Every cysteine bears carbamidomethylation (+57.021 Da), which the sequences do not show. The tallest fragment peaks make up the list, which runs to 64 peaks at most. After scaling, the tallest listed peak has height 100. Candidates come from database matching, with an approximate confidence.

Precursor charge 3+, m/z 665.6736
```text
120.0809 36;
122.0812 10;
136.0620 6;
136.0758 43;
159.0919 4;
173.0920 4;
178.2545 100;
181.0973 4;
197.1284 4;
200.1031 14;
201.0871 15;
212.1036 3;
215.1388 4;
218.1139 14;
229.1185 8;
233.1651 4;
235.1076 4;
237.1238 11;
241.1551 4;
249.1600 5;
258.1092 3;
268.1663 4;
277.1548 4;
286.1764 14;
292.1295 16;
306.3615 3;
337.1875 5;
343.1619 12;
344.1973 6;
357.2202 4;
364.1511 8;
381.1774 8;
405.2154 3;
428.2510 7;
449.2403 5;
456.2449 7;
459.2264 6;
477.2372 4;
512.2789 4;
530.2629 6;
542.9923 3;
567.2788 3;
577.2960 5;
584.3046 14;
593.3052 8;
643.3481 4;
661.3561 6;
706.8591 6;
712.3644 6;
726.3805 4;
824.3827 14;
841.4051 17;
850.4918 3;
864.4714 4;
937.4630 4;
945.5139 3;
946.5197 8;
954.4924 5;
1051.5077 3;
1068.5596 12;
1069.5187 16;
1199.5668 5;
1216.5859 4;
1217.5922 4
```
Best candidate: LDNLQQEIDFLTALYQA (confidence 0.99)
Formula: C90H139N21O30
Explained peaks: y2 +QA 218.1139, y3 +Y 381.1774, b2 +LD 229.1185, b3 +N 343.1619, b4 +L 456.2449, b5 +Q 584.3046, b6 +Q 712.3644, b7 +E 841.4051, b8 +I 954.4924, b9 +D 1069.5187, b10 +F 1216.5859, y2-H2O 200.1031, y2-NH3 201.0871, y3-NH3 364.1511, y4-NH3 477.2372, b5-NH3 567.2788, b7-NH3 824.3827, b8-NH3 937.4630, b9-H2O 1051.5077, b10-NH3 1199.5668, a4 428.2510, TA internal 173.0920, LT-H2O internal 197.1284, LT internal 215.1388, LY-CO internal 249.1600, QE internal 258.1092, LTA-H2O internal 268.1663, LY internal 277.1548, LTA internal 286.1764, YQ internal 292.1295, LYQ internal 405.2154, TALY internal 449.2403, imm F 120.0809, imm Y 136.0758, b10+i 1217.5922

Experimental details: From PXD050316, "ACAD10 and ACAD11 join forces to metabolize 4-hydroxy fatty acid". The origin of the sample is Homo sapiens. Sample details: material: cell lysate affinity pull-down; extract: anti-HA pull-down. The protease used was trypsin. Instrument used: Orbitrap Fusion Lumos. Fragmentation used: HCD.